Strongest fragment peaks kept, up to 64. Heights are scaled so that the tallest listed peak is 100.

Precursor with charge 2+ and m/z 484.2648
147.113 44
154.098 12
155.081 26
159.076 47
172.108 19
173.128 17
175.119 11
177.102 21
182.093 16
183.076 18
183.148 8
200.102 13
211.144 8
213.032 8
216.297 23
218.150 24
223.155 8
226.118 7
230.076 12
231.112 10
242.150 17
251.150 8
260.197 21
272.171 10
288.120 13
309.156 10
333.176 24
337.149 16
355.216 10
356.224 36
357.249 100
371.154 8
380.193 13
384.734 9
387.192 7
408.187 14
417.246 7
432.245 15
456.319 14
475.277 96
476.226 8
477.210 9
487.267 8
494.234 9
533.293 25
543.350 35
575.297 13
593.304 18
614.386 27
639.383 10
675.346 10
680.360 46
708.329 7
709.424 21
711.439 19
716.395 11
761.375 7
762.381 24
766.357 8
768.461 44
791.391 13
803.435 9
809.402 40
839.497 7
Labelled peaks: 147.113 -> y1, 230.076 -> b2, 260.197 -> y2, 639.383 -> y5, 708.329 -> b6
Possible peptides:
* NDVHLEIK, 0.90
PTMs: none; Monoisotopic mass: 966.5134 Da; Intensity explained: 8%; Backbone bonds with an ion: 4 of 7; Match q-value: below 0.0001; Protein match: Neuronal cell adhesion molecule (NRCAM, A0A3Q1M3L7); Location: 530-537; Protein's organism: Bos taurus; Observed mass: 966.515 Da
Likely co-fragmented peptide: SAEFTVDAK (2+), giving 159.076 -> b2, 218.150 -> y2, 288.120 -> b3, 333.176 -> y3, 432.245 -> y4, 533.293 -> y5, 680.360 -> y6, 809.402 -> y7

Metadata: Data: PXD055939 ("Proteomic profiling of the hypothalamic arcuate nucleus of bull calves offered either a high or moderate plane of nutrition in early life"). Organism(s): Bos taurus. Recorded for this sample: material: hypothalamic arcuate nucleus. Proteins were digested with trypsin. Run on Q Exactive HF, fragmented with HCD.